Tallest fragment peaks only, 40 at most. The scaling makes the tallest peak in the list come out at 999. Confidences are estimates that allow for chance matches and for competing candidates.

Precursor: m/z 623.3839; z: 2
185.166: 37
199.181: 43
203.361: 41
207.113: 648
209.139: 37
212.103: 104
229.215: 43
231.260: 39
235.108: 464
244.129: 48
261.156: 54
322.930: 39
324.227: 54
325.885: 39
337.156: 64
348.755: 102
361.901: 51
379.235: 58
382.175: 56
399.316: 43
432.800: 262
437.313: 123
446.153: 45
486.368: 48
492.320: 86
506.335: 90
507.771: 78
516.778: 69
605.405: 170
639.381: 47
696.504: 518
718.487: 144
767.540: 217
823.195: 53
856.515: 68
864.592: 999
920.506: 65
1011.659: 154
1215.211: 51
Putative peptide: SFFPAPLLLLK, confident, 99%
Mods: none; Molecular formula: C64H100N12O13; Monoisotopic mass: 1244.7533 Da; Matched intensity: 76%; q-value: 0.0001; Species: Saccharomyces cerevisiae; Residues the ladder does not order: S1-F2, P6-L7, L8-K11
What each peak is:
864.59 → y8+
207.11 → a2+
696.50 → y6+
235.11 → b2+
432.80 → y8++
767.54 → y7+
605.41 → internal-PAPLLL
1011.66 → y9+
437.31 → internal-PLLL
348.76 → y6++
506.34 → y9++
492.32 → internal-PAPLL
379.24 → internal-PAPL
382.18 → b3+
324.23 → internal-PLL
486.37 → y4+

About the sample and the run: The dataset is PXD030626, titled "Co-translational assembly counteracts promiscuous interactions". The specimen is from Saccharomyces cerevisiae. Conditions of this sample: material: affinity pull-down eluate. The protease here was trypsin. Instrument of acquisition: Orbitrap Fusion Lumos. Fragment m/z values are singly charged equivalents where a charge could be assigned, and as recorded otherwise.